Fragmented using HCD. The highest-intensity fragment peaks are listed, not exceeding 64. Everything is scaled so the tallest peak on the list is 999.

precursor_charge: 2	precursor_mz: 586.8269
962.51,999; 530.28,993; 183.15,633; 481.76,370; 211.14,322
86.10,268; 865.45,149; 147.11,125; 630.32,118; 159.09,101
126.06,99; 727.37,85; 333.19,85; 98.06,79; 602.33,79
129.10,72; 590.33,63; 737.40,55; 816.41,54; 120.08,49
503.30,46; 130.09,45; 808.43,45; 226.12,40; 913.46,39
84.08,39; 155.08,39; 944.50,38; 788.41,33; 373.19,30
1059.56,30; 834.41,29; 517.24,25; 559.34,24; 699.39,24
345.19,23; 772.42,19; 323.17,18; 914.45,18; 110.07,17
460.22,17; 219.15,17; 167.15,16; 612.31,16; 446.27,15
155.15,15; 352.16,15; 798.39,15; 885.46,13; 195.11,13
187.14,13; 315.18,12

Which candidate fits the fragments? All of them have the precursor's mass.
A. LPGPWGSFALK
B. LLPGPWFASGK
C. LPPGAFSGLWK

Option C: LPPGAFSGLWK.

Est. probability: 99%
Fragment annotation: 84.08 is imm K-NH3; 86.10 is imm L/I; 120.08 is imm F; 129.10 is y1-H2O; 130.09 is y1-NH3; 147.11 is y1; 155.08 is PG internal; 159.09 is imm W; 183.15 is a2; 195.11 is PP internal; 211.14 is b2; 226.12 is PGA internal; 315.18 is y2-H2O; 323.17 is PPGA internal; 333.19 is y2; 373.19 is PGAF internal; 446.27 is y3; 460.22 is PGAFS internal; 481.76 is y9(2+); 503.30 is y4; 517.24 is PGAFSG internal; 530.28 is y10(2+); 590.33 is y5; 727.37 is b8; 737.40 is y6; 808.43 is y7; 865.45 is y8; 944.50 is y9-H2O; 962.51 is y9; 1059.56 is y10